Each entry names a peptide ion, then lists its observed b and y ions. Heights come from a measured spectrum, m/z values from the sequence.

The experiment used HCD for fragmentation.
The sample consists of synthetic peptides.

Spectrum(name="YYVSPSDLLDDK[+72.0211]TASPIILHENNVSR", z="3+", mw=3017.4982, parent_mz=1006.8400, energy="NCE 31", x=np.array([175.119,262.151,327.134,426.202,428.207,475.262,484.749,513.234,589.305,610.287,689.875,718.348,725.394,734.846,775.918,855.407,875.976,933.489,968.491,969.473,991.003,1038.514,1047.545,1082.557,1104.087,1161.600,1194.659,1205.116,1253.643,1291.712,1297.159,1346.693,1378.744,1428.225,1449.781,1550.828]), rel_int=np.array([17,9,100,33,8,1,4,26,26,3,5,10,7,13,6,40,4,25,48,4,17,9,24,2,10,16,2,9,25,27,19,45,18,4,5,4]), ion=["y1","y2","b2","b3","y7++","y4","y8++","b4","y5","b5","y12++","y6","y13++","b12++","y14++","y7","y15++","y16++","y8","b17++","y17++","b9","y18++","b19++","y19++","y20++","y10","y21++","y22++","y11","y23++","y24++","y12","y25++","y13","y14"])

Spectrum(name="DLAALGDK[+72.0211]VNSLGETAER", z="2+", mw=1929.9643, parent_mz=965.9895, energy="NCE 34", x=np.array([175.119,229.118,300.155,304.162,371.193,375.199,476.246,484.277,605.289,638.331,662.310,775.394,780.897,856.441,862.427,976.469,1075.538,1275.654,1390.681,1447.702,1560.786,1631.823]), rel_int=np.array([21,61,100,7,61,10,23,7,6,2,39,16,2,3,22,64,44,32,18,90,24,7]), ion=["y1","b2","b3","y2","b4","y3","y4","b5","y5","y11++","y6","y7","y14++","b8","y8","y9","y10","y11","y12","y13","y14","y15"])

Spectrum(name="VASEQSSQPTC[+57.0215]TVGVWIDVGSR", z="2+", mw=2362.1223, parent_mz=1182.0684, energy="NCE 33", x=np.array([171.113,175.119,258.145,262.151,319.172,387.187,418.241,515.246,533.268,602.278,646.352,689.310,773.888,817.369,832.431,931.500,988.521,1087.589,1188.637,1348.668,1449.715,1546.768,1674.827,1761.859,1848.891]), rel_int=np.array([5,9,5,3,19,3,50,6,23,4,15,2,2,5,49,5,37,10,9,9,6,100,6,7,5]), ion=["b2","y1","b3","y2","y3","b4","y4","b5","y5","b6","y6","b7","y14++","b8","y7","y8","y9","y10","y11","y12","y13","y14","y15","y16","y17"])

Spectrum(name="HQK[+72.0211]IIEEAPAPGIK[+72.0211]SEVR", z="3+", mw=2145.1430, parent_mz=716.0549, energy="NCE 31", x=np.array([175.119,202.119,266.125,274.187,345.693,403.230,466.241,475.751,479.272,490.262,511.269,559.796,563.317,579.325,598.835,690.378,692.409,803.462,821.452,828.951,860.484,936.989,950.494,957.536,1021.531,1028.573,1118.584,1125.626,1189.621,1196.663]), rel_int=np.array([34,1,14,10,1,4,16,11,100,8,4,3,10,21,4,6,14,5,8,2,8,1,26,63,33,9,3,27,5,2]), ion=["y1","y3++","b2","y2","y5++","y3","b3","b7++","y8++","y4","b8++","b9++","y10++","b4","y11++","y5","b5","y6","b6","b14++","y7","b16++","b7","y8","b8","y9","b9","y10","b10","y11"])

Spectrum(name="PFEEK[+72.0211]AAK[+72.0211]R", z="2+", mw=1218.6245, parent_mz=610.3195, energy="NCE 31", x=np.array([175.119,245.128,374.171,375.235,423.206,423.738,446.272,503.214,517.309,561.793,703.330,717.425,774.367,845.404,846.468,975.511,1045.520,1122.579]), rel_int=np.array([48,58,21,13,7,1,33,17,50,5,6,40,6,4,54,100,1,54]), ion=["y1","b2","b3","y2","b7++","y6++","y3","b4","y4","y8++","b5","y5","b6","b7","y6","y7","b8","y8"])

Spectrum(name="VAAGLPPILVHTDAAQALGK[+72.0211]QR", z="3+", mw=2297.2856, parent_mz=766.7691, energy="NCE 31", x=np.array([171.113,175.119,242.150,280.661,299.171,303.178,337.203,372.722,412.255,436.751,509.308,560.315,565.302,615.826,673.399,684.355,733.889,744.436,790.431,846.973,872.495,895.500,943.532,944.026,1000.568,1014.569,1029.079,1062.594,1064.597,1100.116,1129.596,1230.644,1367.703,1466.771,1579.855,1692.939,1789.992]), rel_int=np.array([29,15,12,1,17,2,1,1,13,1,1,12,1,1,5,3,2,8,3,2,5,8,4,100,2,8,3,1,7,1,4,9,14,6,3,1,1]), ion=["b2","y1","b3","y4++","b4","y2","y5++","y6++","b5","y7++","b6","y4","y10++","y11++","y5","y12++","y13++","y6","y14++","y15++","y7","y16++","y8","y17++","y18++","y9","y19++","b21++","y20++","y21++","y10","y11","y12","y13","y14","y15","y16"])